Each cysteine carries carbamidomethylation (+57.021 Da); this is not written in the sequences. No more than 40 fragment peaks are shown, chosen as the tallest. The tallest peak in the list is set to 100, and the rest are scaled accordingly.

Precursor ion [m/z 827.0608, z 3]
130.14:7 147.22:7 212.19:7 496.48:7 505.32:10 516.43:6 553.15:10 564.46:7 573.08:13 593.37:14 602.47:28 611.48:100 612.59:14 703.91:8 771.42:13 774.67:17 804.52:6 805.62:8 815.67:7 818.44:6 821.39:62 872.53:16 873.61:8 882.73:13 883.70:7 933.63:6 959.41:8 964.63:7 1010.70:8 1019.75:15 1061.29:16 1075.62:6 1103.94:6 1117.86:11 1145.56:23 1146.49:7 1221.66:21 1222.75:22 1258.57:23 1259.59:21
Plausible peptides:
1. GTAEGHYGWDAIPDHTTGGGGPVVK - 0.99
Modifications: none; Formula: C109H159N31O36; Monoisotopic mass: 2478.1564 Da; Share of listed intensity explained: 78%; Bond coverage: 13 of 24
Ions assigned: 130.14 -> y1-NH3 | 147.22 -> y1 | 212.19 -> b3-H2O | 505.32 -> y11++ | 553.15 -> b6 | 573.08 -> b11++ | 602.47 -> y13-H2O++ | 611.48 -> y13++ | 771.42 -> y9 | 774.67 -> y23+++ | 804.52 -> b15++ | 821.39 -> precursor-H2O+++ | 872.53 -> y10 | 873.61 -> y10 iso1 | 882.73 -> y18++ | 959.41 -> b9 | 1010.70 -> b21-H2O++ | 1019.75 -> b21++ | 1061.29 -> y21++ | 1117.86 -> b23++ | 1145.56 -> b11 | 1146.49 -> b11 iso1 | 1221.66 -> y13 | 1258.57 -> b12 | 1259.59 -> b12 iso1

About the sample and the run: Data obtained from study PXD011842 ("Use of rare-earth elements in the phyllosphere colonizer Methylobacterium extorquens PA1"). Sample: Methylorubrum extorquens PA1. Proteins were cut into peptides with trypsin. MS instrument: Orbitrap Fusion | fragmentation: HCD. MS2 resolution: low (0.5 m/z tolerance).